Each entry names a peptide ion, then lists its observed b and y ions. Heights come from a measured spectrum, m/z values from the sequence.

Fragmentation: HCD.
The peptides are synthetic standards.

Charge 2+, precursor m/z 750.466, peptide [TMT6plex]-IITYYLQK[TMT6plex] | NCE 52
<peaks>
(343.254,100) = b1
(376.276,24) = y1
(456.338,39) = b2
(504.334,9) = y2
(557.386,32) = b3
(617.418,5) = y3
(720.449,7) = b4
(780.482,2) = y4
(883.513,2) = b5
</peaks>

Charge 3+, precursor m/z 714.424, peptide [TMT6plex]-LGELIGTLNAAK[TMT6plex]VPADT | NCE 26
<peaks>
(403.182,54) = y4
(501.295,2) = y8^2+
(502.251,13) = y5
(558.317,3) = y9^2+
(642.402,7) = b4
(755.486,9) = b5
(812.508,7) = b6
(820.511,37) = b12^2+
(859.509,11) = y6
(870.045,100) = b13^2+
(913.556,10) = b7
(930.546,17) = y7
(954.090,3) = b15^2+
(1001.583,4) = y8
(1026.640,5) = b8
(1115.626,9) = y9
</peaks>

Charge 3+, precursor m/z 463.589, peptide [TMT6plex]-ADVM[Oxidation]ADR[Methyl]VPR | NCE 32
<peaks>
(175.119,15) = y1
(271.182,100) = y4^2+
(272.172,21) = y2
(301.207,4) = b1
(364.214,8) = y6^2+
(371.240,20) = y3
(416.234,79) = b2
(509.763,11) = b7^2+
(515.303,56) = b3
(541.357,4) = y4
(559.297,10) = b8^2+
(607.824,7) = b9^2+
(662.338,5) = b4
(848.402,12) = b6
</peaks>

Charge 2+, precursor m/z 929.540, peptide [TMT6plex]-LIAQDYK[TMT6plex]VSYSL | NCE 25
<peaks>
(343.254,55) = b1
(456.338,57) = b2
(527.375,37) = b3
(645.895,50) = b7^2+
(655.434,17) = b4
(695.429,100) = b8^2+
(738.945,71) = b9^2+
(770.461,81) = b5
(820.477,96) = b10^2+
(863.993,95) = b11^2+
(925.556,14) = y6
(1088.619,70) = y7
(1203.646,11) = y8
(1331.704,16) = y9
(1402.742,37) = y10
(1515.826,22) = y11
</peaks>

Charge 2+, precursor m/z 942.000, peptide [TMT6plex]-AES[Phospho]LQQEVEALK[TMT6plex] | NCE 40
<peaks>
(301.207,49) = b1
(376.276,100) = y1
(430.250,51) = b2
(489.360,37) = y2
(560.397,44) = y3
(689.440,26) = y4
(788.508,17) = y5
(838.391,3) = b5
(917.551,11) = y6
(1045.609,8) = y7
(1095.492,2) = b7
(1173.668,4) = y8
(1286.752,3) = y9
</peaks>

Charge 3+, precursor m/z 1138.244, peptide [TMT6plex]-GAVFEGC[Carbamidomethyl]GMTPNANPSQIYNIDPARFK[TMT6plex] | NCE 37
<peaks>
(120.081,3) = imm(F)
(287.192,8) = b1
(358.229,28) = b2
(376.276,19) = y1
(424.271,100) = y5^2+
(457.297,40) = b3
(481.785,2) = y6^2+
(523.344,11) = y2
(595.348,2) = y8^2+
(604.366,26) = b4
(676.880,2) = y9^2+
(733.408,30) = b5
(790.430,13) = b6
(797.451,2) = y11^2+
(847.535,100) = y5
(889.494,14) = y13^2+
(946.515,4) = y14^2+
(950.460,13) = b7
(962.562,7) = y6
(982.034,2) = y15^2+
(1007.482,24) = b8
(1075.646,3) = y7
(1087.581,4) = y17^2+
(1189.689,5) = y8
(1239.570,21) = b10
(1352.752,8) = y9
(1465.836,3) = y10
(1593.895,2) = y11
(1635.746,2) = b14
(1777.980,3) = y13
</peaks>

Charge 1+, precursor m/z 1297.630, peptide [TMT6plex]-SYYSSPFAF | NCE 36
<peaks>
(317.202,81) = b1
(480.266,100) = b2
(481.245,4) = y4
(643.329,96) = b3
(730.361,90) = b4
(817.393,45) = b5
(1061.514,14) = b7
(1132.551,4) = b8
</peaks>

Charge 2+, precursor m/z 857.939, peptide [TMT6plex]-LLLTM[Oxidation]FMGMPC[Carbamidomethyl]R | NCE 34
<peaks>
(175.119,26) = y1
(343.254,100) = b1
(432.202,31) = y3
(456.338,76) = b2
(563.243,5) = y4
(569.422,47) = b3
(620.264,17) = y5
(670.470,25) = b4
(751.305,11) = y6
(898.373,12) = y7
(964.574,6) = b6
(1045.409,4) = y8
(1146.456,7) = y9
(1152.636,11) = b8
(1259.540,6) = y10
(1283.676,8) = b9
(1372.624,7) = y11
</peaks>

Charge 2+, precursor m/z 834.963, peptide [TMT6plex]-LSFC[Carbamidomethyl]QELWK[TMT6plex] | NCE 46
<peaks>
(343.254,100) = b1
(376.276,83) = y1
(430.286,96) = b2
(562.355,57) = y2
(577.355,37) = b3
(675.439,19) = y3
(737.385,40) = b4
(804.482,9) = y4
(865.444,43) = b5
(932.540,2) = y5
(994.487,48) = b6
(1092.571,3) = y6
(1107.571,5) = b7
</peaks>

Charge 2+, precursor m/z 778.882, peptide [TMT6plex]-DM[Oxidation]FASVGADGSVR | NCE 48
<peaks>
(175.119,87) = y1
(274.187,17) = y2
(345.197,100) = b1
(361.219,5) = y3
(418.241,83) = y4
(492.233,8) = b2
(533.268,3) = y5
(604.305,1) = y6
(639.301,5) = b3
(661.326,4) = y7
(710.338,2) = b4
(760.395,14) = y8
(797.370,2) = b5
(847.427,1) = y9
(918.464,2) = y10
(1065.532,1) = y11
</peaks>

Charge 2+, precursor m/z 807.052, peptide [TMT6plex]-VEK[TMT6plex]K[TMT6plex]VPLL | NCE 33
<peaks>
(245.186,1) = y2
(329.239,7) = b1
(342.239,7) = y3
(458.281,4) = b2
(578.415,8) = y6^2+
(586.902,26) = b4^2+
(636.436,100) = b5^2+
(642.936,5) = y7^2+
(684.963,5) = b6^2+
(741.505,39) = b7^2+
(798.565,9) = y5
(815.539,3) = b3
(1155.823,2) = y6
(1172.797,2) = b4
(1271.865,4) = b5
(1284.865,4) = y7
</peaks>

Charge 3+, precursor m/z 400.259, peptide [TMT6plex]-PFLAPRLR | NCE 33
<peaks>
(175.119,51) = y1
(271.182,20) = y4^2+
(288.203,15) = y2
(456.287,18) = b6^2+
(474.291,100) = b2
(541.357,14) = y4
(587.375,73) = b3
(612.394,17) = y5
(658.413,19) = b4
</peaks>